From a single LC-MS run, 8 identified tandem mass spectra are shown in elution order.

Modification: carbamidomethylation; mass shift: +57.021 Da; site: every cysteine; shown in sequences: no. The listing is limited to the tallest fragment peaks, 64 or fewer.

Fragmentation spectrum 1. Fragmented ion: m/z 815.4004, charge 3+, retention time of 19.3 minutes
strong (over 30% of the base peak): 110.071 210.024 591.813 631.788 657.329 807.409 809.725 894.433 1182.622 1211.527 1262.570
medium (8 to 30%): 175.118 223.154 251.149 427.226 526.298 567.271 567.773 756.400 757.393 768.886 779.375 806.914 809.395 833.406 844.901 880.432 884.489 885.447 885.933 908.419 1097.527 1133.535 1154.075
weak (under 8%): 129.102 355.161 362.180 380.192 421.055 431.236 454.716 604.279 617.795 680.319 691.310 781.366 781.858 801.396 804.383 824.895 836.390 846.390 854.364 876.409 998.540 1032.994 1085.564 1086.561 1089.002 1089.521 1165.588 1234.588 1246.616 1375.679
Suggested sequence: HLEQRDEPQEPSNKVPEQQR, 0.99
Calculated monoisotopic mass: 2443.1840 Da; Cleavages seen: 14 of 19; Protein match: Nucleoprotein TPR (TPR, P12270); Protein positions: 1624-1643; Residues whose order the peaks leave open: Q4-D6, P8-Q9, P16-E17
What each peak is: y5 (657.329) | b10(2+) (631.788) | prec-NH3(3+) (809.725) | b10 (1262.570) | y10(2+) (591.813) | H immonium (110.071) | b15(2+) (894.433) | y10 (1182.622) | y6 (756.400) | b2 (251.149) | y18(2+) (1097.527) | a2 (223.154) | b7 (908.419) | b14(2+) (844.901) | y13(2+) (768.886) | b9 (1133.535) | b15-NH3(2+) (885.933) | y19(2+) (1154.075) | b6 (779.375) | internal-PSNK (427.226) | b9(2+)+i (567.773) | b9(2+) (567.271) | prec-H2O(3+) (809.395) | y1 (175.118) | internal-PSNKV (526.298) | y7 (884.489) | y14(2+) (833.406) | y3 (431.236) | y18-NH3(2+) (1089.002) | internal-EPQ (355.161) | y17(2+) (1032.994) | b11(2+) (680.319) | b14-NH3(2+) (836.390) | b3 (380.192) | b3-H2O (362.180) | y10-NH3 (1165.588) | b7(2+) (454.716) | y9 (1085.564) | y14-NH3(2+) (824.895) | y8 (998.540)

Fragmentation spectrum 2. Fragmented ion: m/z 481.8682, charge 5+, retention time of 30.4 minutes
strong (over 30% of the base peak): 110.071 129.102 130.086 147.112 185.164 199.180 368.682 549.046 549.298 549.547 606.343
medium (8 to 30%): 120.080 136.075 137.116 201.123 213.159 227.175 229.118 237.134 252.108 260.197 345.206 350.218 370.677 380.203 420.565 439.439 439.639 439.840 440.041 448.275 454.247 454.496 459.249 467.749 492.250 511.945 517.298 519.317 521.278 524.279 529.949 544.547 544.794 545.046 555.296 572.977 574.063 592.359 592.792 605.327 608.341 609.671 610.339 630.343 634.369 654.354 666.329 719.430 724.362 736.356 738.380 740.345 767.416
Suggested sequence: LVHNKPPTMKPEGEKLSASTLK, 0.99
Calculated monoisotopic mass: 2404.3148 Da; Cleavages seen: 13 of 21; Protein match: Cysteine-rich protein 2-binding protein (KAT14, Q9H8E8); Protein positions: 204-225; Residues whose order the peaks leave open: N4-K5, P7-K10, P11-E12, G13-K15, S19-T20
What each peak is: y1-H2O (129.102) | a2 (185.164) | H immonium (110.071) | y6 (606.343) | y1-NH3 (130.086) | y1 (147.112) | y12(2+) (630.343) | y20(5+)+i (439.639) | y16(3+) (572.977) | y20(5+)+2i (439.840) | y7 (719.430) | y20(5+) (439.439) | b3 (350.218) | y17(3+) (605.327) | internal-HNK (380.203) | y4 (448.275) | y5 (519.317) | b2 (213.159) | b5 (592.359) | y20(5+)+3i (440.041) | b6(2+) (345.206) | y21(5+) (459.249) | y10(2+) (517.298) | y2 (260.197) | internal-PPTMK (555.296) | y12(3+) (420.565)

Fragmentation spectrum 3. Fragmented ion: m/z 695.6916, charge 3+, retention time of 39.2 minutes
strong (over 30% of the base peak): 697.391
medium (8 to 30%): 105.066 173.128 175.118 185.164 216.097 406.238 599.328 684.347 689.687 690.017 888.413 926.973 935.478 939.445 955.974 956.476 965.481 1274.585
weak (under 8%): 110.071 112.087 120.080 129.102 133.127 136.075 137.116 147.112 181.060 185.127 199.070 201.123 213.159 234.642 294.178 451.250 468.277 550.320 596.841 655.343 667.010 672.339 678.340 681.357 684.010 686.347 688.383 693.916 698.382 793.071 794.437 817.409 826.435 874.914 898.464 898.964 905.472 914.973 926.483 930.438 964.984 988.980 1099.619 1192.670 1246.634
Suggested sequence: SQGGSSLRDGSLELMVHRR, 0.90
Calculated monoisotopic mass: 2084.0545 Da; Cleavages seen: 6 of 18; Protein match: Lysosomal alpha-mannosidase (MAN2B1, O00754); Protein positions: 798-816; Residues whose order the peaks leave open: S1-Q2, G3-D9, G10-E13, M15-V16, H17-R18
What each peak is: prec-NH3(3+) (690.017) | y17-NH3(2+) (926.973) | y1 (175.118) | b2 (216.097) | y10(2+) (599.328) | y6(2+) (406.238) | b18(2+)+i (956.476) | prec-H2O(3+) (689.687) | y17(2+) (935.478) | b18(2+) (955.974) | b13 (1274.585) | b9 (888.413) | internal-SL-CO (173.128) | y5-NH3 (681.357) | y16-NH3(2+)+i (898.964) | internal-SL (201.123) | y17-H2O(2+) (926.483) | R-NH3 immonium (112.087) | H immonium (110.071) | y16-NH3(2+) (898.464) | y14-NH3(2+) (826.435) | b2-NH3 (199.070) | y3 (468.277) | y4-NH3 (550.320) | y3-NH3 (451.250) | y5 (698.382) | y3(2+) (234.642) | y6-NH3 (794.437)

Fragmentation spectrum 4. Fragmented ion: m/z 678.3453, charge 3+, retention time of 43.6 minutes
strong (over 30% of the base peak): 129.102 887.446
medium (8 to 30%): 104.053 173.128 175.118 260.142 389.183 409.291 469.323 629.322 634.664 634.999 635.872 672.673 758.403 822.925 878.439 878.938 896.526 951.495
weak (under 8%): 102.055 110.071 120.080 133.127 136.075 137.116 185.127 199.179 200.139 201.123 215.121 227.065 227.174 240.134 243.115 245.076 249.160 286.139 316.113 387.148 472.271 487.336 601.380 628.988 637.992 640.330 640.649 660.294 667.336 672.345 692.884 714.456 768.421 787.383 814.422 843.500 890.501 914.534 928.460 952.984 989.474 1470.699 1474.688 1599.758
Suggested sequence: MKEEMDRAQAELNALKR, 0.99
Calculated monoisotopic mass: 2032.0194 Da; Cleavages seen: 11 of 16; Protein match: Tumor susceptibility gene 101 protein (TSG101, Q99816); Protein positions: 242-258; Residues whose order the peaks leave open: D6-Q9, A14-K16
What each peak is: y15(2+) (887.446) | y14(2+) (822.925) | y16(3+)+i (634.999) | y16(3+) (634.664) | b2 (260.142) | y4-H2O (469.323) | y15-NH3(2+) (878.938) | y16(2+) (951.495) | y13(2+) (758.403) | prec-NH3(3+) (672.673) | M immonium (104.053) | y1 (175.118) | y15-H2O(2+) (878.439) | b3 (389.183) | y8-H2O (896.526) | y6 (714.456) | y12(2+) (692.884) | y8 (914.534) | y5 (601.380) | y7 (843.500) | y3-NH3(2+) (200.139) | y14-NH3(2+) (814.422) | b11(2+) (660.294) | y4 (487.336) | b2-NH3 (243.115) | prec-H2O(3+) (672.345) | internal-AL (185.127) | E immonium (102.055)

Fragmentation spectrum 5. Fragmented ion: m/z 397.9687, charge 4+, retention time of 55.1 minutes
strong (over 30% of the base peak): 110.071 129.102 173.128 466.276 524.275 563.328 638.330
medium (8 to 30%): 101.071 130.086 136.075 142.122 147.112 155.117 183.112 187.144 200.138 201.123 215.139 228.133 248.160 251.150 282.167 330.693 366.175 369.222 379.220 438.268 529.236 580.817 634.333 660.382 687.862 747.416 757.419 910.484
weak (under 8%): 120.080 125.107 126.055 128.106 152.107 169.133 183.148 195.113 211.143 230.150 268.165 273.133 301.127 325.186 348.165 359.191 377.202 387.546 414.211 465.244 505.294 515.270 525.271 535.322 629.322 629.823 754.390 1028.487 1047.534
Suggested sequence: LTVDLHYLEKETK, 0.99
Calculated monoisotopic mass: 1587.8508 Da; Cleavages seen: 11 of 12; Protein match: HAUS augmin-like complex subunit 6 (HAUS6, Q7Z4H7); Protein positions: 330-342; Residues whose order the peaks leave open: L1-T2
What each peak is: internal-TV-CO (173.128) | y10(2+) (638.330) | H immonium (110.071) | y8(2+) (524.275) | y1-H2O (129.102) | a2 (187.144) | y7 (910.484) | y2 (248.160) | internal-DLH (366.175) | internal-TV (201.123) | internal-TV-H2O (183.112) | y6 (747.416) | y9(2+) (580.817) | internal-LH (251.150) | y11(2+) (687.862) | y1 (147.112) | Y immonium (136.075) | y1-NH3 (130.086) | internal-DLHY (529.236) | y5 (634.333) | b2 (215.139) | y3-H2O (359.191) | y4 (505.294) | y10-NH3(2+) (629.823) | y8-H2O(2+) (515.270) | y2-H2O (230.150) | y10-H2O(2+) (629.322) | internal-HY (301.127) | y8 (1047.534) | y3 (377.202) | y9(3+) (387.546) | internal-LHY (414.211) | internal-HY-CO (273.133) | internal-VDLH (465.244)

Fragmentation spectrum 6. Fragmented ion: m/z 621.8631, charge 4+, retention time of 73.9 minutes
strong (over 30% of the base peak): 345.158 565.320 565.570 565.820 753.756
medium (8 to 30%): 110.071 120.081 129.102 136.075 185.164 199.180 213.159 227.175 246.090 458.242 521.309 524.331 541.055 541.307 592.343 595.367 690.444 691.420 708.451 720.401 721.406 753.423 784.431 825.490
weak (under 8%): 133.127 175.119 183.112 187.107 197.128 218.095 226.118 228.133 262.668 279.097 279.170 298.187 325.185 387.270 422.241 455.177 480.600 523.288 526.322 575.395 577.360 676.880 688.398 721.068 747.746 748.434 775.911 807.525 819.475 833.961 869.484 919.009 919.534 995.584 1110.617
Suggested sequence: LLPPGAVVAVGASGGKDSTVLAHVLR, 0.99
Calculated monoisotopic mass: 2483.4224 Da; Cleavages seen: 16 of 25; Protein match: Cytoplasmic tRNA 2-thiolation protein 1 (CTU1, Q7Z7A3); Protein positions: 47-72; Residues whose order the peaks leave open: P4-V7, G11-A12, G14-K16, S18-T19, V24-L25
What each peak is: y24(4+)+i (565.570) | y24(4+)+2i (565.820) | y24(4+) (565.320) | y24(3+)+i (753.756) | y24(3+) (753.423) | a2 (199.180) | y23(3+)+i (721.406) | y16(2+) (784.431) | y5 (595.367) | y14(2+) (720.401) | H immonium (110.071) | y23(4+) (541.055) | y23(4+)+i (541.307) | b2 (227.175) | y4 (524.331) | y6 (708.451) | internal-PPGAVV (521.309) | y6-NH3 (691.420) | y23(3+) (721.068) | y13(2+) (676.880) | y18(2+) (869.484) | y4(2+) (262.668) | internal-PGA (226.118) | internal-PPGAV (422.241) | y16(3+) (523.288) | y3 (387.270) | y16-NH3(2+) (775.911) | internal-GAV (228.133) | y1 (175.119) | y17(2+) (833.961) | y5(2+) (298.187) | y10 (1110.617) | y14(3+) (480.600) | y7 (807.525) | internal-PGAV (325.185) | y19(2+) (919.009) | y9 (995.584)

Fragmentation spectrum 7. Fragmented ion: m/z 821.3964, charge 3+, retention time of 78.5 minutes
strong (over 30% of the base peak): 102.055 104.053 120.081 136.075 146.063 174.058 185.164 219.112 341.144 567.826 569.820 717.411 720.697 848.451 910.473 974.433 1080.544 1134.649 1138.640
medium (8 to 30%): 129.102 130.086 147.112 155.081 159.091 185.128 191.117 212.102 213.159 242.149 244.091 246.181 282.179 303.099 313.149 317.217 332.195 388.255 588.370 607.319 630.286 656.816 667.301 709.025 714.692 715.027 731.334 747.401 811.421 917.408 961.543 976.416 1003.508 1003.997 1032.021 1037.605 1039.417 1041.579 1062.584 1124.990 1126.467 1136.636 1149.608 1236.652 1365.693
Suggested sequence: (+42.01)-MEPGGEPTGAKESSTLMESLAAVK, 0.99
Calculated monoisotopic mass: 2461.1716 Da; Cleavages seen: 19 of 23; Protein match: Zinc finger protein 696 (ZNF696, Q9H7X3); Protein positions: 1-24; Residues whose order the peaks leave open: G5-E6, P7-T8, G9-A10, S19-L20
What each peak is: y22(2+) (1080.544) | y18(2+) (910.473) | y22(3+) (720.697) | internal-EPGG (341.144) | y8 (848.451) | E immonium (102.055) | b1 (174.058) | y7 (717.411) | a1 (146.063) | M immonium (104.053) | y6 (588.370) | y21(2+) (1032.021) | y1-H2O (129.102) | y20(2+) (1003.508) | internal-GGE (244.091) | y1 (147.112) | internal-PGG (212.102) | b2 (303.099) | internal-AAV (242.149) | y9 (961.543) | y3 (317.217) | y4 (388.255) | y12 (1236.652) | y2 (246.181) | y16(2+) (811.421) | y13 (1365.693) | y14(2+) (747.401) | y1-NH3 (130.086) | y11 (1149.608) | y10 (1062.584)

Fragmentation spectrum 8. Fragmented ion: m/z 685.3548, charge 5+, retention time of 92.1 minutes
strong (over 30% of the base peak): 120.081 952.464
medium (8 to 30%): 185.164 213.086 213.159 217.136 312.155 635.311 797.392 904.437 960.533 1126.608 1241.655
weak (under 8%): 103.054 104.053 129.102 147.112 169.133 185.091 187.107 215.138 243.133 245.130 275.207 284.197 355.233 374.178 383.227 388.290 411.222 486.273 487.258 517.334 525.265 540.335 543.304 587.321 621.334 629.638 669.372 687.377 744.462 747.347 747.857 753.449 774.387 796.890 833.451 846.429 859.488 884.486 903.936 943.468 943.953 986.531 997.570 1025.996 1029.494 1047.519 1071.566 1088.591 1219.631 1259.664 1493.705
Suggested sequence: VIAAMTVGKDVSSLFPDVVNCMQTDNLELKK, 0.99
Calculated monoisotopic mass: 3421.7295 Da; Cleavages seen: 23 of 30; Protein match: AP-2 complex subunit beta (AP2B1, P63010); Protein positions: 37-67; Residues whose order the peaks leave open: V1-I2, V7-D10, N20-C21, N26-L27
What each peak is: F immonium (120.081) | y16(2+) (952.464) | a2 (185.164) | y16(3+) (635.311) | internal-PD (213.086) | b2 (213.159) | internal-PDV (312.155) | y8 (960.533) | y15(2+)+i (904.437) | y13(2+)+i (797.392) | b13-H2O (1241.655) | b10 (986.531) | y14(2+) (846.429) | y15(2+) (903.936) | y1-H2O (129.102) | internal-PDVV (411.222) | y13(2+) (796.890) | b3 (284.197) | y9 (1088.591) | y12 (1493.705) | M immonium (104.053) | y6 (744.462) | y16-NH3(2+) (943.953) | b6 (587.321) | internal-LE-CO (215.138) | b4 (355.233) | y7 (859.488) | y2 (275.207) | internal-LE (243.133) | b13 (1259.664) | y10 (1219.631) | y17(2+) (1025.996) | internal-PD-CO (185.091) | b11(2+) (543.304) | internal-PDVVN (525.265) | y1 (147.112) | b5 (486.273) | b13-H2O(2+) (621.334) | y3 (388.290) | y9-NH3 (1071.566) | internal-VS (187.107) | y4 (517.334)

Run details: Material from Homo sapiens was analysed. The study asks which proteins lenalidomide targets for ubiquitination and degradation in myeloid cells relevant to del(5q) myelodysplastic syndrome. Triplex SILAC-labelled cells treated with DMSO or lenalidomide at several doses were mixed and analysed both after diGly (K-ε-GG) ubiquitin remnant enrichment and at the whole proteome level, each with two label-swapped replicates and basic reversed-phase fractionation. Sample conditions: extract: whole proteome; method: triplex SILAC (light/medium/heavy), basic reversed-phase fractionation, Q Exactive; silac mix: light lenalidomide 1 uM, medium lenalidomide 10 uM, heavy DMSO; fraction: 06. The digestion used trypsin. Precursors were fragmented using HCD.